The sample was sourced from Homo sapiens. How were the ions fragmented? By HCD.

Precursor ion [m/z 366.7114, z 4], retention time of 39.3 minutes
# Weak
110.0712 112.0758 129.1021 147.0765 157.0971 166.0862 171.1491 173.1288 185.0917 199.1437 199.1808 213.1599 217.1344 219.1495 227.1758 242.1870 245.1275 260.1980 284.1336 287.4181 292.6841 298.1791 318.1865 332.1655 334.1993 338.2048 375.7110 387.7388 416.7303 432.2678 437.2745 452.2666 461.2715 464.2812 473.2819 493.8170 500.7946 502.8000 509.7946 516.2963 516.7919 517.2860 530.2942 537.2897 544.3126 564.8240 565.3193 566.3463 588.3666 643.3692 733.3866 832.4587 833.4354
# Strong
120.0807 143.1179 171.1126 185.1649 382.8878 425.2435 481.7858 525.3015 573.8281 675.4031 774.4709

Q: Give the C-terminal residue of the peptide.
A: Q = glutamine.

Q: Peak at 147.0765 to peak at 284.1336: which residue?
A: The difference is 137.0571, which corresponds to histidine (H), residue mass 137.0589.

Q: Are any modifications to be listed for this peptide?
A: No reportable modification.

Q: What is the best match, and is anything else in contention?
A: AVFPSIVGRPRHQ
Reliability: confident

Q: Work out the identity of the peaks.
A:
525.3015 → y9^2
120.0807 → Imm-F
573.8281 → y10^2
143.1179 → a2
382.8878 → y10^3
425.2435 → y7^2
481.7858 → y8^2
171.1126 → b2
185.1649 → internal-IV-CO
516.7919 → y9-NH3^2
129.1021 → internal-VG-CO
185.0917 → internal-PS
213.1599 → internal-IV
375.7110 → y6^2
537.2897 → y4
110.0712 → Imm-H
565.3193 → y10-NH3^2
157.0971 → internal-VG
733.3866 → y6-NH3
284.1336 → y2
147.0765 → y1
516.2963 → y9-H2O^2
217.1344 → internal-FP-CO
416.7303 → y7-NH3^2
832.4587 → y7-NH3
245.1275 → internal-FP
564.8240 → y10-H2O^2
287.4181 → y10^4